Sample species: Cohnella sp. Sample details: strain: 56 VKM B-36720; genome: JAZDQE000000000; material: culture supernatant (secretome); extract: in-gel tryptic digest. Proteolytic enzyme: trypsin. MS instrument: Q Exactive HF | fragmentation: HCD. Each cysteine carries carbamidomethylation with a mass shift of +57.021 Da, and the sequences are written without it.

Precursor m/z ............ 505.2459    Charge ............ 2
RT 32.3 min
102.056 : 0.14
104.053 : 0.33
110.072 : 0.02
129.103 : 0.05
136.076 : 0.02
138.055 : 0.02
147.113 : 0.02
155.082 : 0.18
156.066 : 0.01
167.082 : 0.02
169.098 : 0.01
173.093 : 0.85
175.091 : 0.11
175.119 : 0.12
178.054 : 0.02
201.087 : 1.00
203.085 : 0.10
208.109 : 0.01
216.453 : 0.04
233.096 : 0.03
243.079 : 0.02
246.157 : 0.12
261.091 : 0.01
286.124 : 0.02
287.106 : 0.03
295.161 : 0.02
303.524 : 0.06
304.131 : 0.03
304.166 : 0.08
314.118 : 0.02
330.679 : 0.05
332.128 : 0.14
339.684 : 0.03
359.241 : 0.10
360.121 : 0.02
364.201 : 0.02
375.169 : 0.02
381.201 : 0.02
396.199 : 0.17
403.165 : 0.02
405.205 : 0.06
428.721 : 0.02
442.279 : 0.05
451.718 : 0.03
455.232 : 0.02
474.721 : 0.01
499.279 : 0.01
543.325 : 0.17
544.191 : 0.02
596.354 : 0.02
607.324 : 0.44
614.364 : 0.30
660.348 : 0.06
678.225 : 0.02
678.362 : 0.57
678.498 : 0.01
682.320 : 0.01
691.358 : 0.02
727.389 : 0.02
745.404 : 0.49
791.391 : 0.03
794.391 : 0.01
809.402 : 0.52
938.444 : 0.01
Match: AEMATM(ox)IAR
Estimated confidence: 0.98
Modified residues: oxidation on M6 | Elemental formula: C40H72N12O14S2 | Theoretical neutral mass: 1008.4732 Da | Cleavages seen: 7 of 8 | Neutral mass: 1008.477 Da | Order not fixed by the main ion series: T5-M6
Fragment annotation: 102.06 (immonium E) | 104.05 (immonium M) | 173.09 (a2) | 175.09 (internal MA-28) | 175.12 (y1) | 201.09 (b2) | 203.09 (internal MA) | 233.10 (internal EM-28) | 243.08 (internal EM-18) | 246.16 (y2) | 261.09 (internal EM) | 295.16 (y5-18(2+)) | 304.13 (a3) | 304.17 (y5(2+)) | 314.12 (b3-18) | 330.68 (y6-18(2+)) | 332.13 (b3) | 339.68 (y6(2+)) | 359.24 (y3) | 375.17 (a4) | 396.20 (y7-18(2+)) | 403.17 (b4) | 405.21 (y7(2+)) | 442.28 (y4-64) | 543.33 (y5-64) | 607.32 (y5) | 614.36 (y6-64) | 660.35 (y6-18) | 678.36 (y6) | 745.40 (y7-64) | 791.39 (y7-18) | 809.40 (y7) | 938.44 (y8)